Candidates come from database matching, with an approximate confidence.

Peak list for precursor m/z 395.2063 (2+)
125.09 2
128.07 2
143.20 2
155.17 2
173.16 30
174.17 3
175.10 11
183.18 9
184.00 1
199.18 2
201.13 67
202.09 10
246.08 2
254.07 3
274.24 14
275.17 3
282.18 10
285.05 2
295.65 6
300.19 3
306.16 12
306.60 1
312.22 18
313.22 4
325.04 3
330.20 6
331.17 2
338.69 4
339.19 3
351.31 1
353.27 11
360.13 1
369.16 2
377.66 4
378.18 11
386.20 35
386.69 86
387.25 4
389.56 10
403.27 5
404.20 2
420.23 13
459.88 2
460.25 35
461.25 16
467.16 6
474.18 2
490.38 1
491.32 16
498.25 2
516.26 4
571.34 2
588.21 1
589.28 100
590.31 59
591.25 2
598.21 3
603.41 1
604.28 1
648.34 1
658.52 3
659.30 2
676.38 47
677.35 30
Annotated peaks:
175.10 y1 +R
274.24 y2 +V
403.27 y3 +E
460.25 y4 +G
589.28 y5 +E
676.38 y6 +S
338.69 y6^2
201.13 b2 +IS
330.20 b3 +E
516.26 b5 +GE
183.18 b2-18
312.22 b3-18
369.16 b4-18
498.25 b5-18
173.16 a2
386.69 parent-18^2
Shortlist:
1. ISEGEVR: very strong, 99%
Monoisotopic mass: 788.4028 Da; Matched intensity: 58%; Cleavages seen: 6 of 6; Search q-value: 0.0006; Order not shown by the fragments: none

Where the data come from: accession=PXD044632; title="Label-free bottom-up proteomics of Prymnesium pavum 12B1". The analysed material came from Prymnesium parvum. Sample details: strain: 12B1; material: lyophilized cell pellet; extract: tryptic peptides (urea/SDS lysate). Proteolysis was carried out with trypsin. Spectra from Orbitrap Fusion, fragmentation method CID. The fragment scans are low resolution (about ±0.5 m/z).